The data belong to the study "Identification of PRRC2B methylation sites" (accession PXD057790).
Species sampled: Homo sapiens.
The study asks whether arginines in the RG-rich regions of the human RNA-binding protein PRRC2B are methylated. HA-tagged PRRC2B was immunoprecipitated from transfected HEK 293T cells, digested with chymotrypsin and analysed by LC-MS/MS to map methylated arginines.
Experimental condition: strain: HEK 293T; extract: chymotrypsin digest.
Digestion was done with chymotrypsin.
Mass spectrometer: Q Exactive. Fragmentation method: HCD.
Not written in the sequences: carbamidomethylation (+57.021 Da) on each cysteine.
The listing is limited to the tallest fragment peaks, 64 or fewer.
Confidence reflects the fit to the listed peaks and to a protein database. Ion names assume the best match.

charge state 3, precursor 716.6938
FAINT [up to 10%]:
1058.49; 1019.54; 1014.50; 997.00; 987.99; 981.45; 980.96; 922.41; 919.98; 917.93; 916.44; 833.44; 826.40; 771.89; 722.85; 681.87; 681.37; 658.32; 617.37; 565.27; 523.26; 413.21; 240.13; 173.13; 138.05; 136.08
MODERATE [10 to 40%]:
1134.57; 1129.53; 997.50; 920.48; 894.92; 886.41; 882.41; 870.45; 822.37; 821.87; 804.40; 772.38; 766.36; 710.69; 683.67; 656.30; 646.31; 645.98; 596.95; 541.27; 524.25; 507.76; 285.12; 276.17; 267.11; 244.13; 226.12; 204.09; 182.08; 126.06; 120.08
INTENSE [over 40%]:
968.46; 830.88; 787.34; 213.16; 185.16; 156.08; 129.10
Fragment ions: 156.08: y1+ +H | 285.12: y2+ +E | 413.21: y3+ +K | 541.27: y4+ +Q | 656.30: y5+ +D | 787.34: y6+ +M | 886.41: y7+ +V | 1014.50: y8+ +K | 507.76: y8++ | 1129.53: y9+ +D | 565.27: y9++ | 658.32: y11++ +SV | 766.36: y13++ +SE | 830.88: y14++ +E | 894.92: y15++ +K | 596.95: y15+++ | 968.46: y16++ +F | 645.98: y16+++ | 683.67: y17+++ +L | 213.16: b2+ +VL | 617.37: b5+ +FKE | 833.44: b7+ +SE | 920.48: b8+ +S | 1019.54: b9+ +V | 1134.57: b10+ +D | 681.37: b12++ +KV | 804.40: b14++ +MD | 997.00: b17++ +QKE | 267.11: y2-H2O+ | 523.26: y4-H2O+ | 524.25: y4-NH3+ | 821.87: y14-H2O++ | 987.99: b17-H2O++ | 185.16: a2+ | 710.69: p-H2O+++ | 244.13: int. DK | 276.17: int. FK | 120.08: imm. F | 646.31: y16+++ isotope | 681.87: b12++ isotope | 822.37: y14-H2O++ isotope | 997.50: b17++ isotope
Suggested sequence: VLFKESESVDKVMDQKEH
Match probability: 0.99
Modifications: none
Chemical formula: C93H150N24O32S
Theoretical neutral mass: 2147.0569 Da
Precursor error: +1.3 ppm
Intensity explained: 75%
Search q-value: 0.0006
Cleavage: one end was not made by the enzyme
Order taken from the database: S6-E7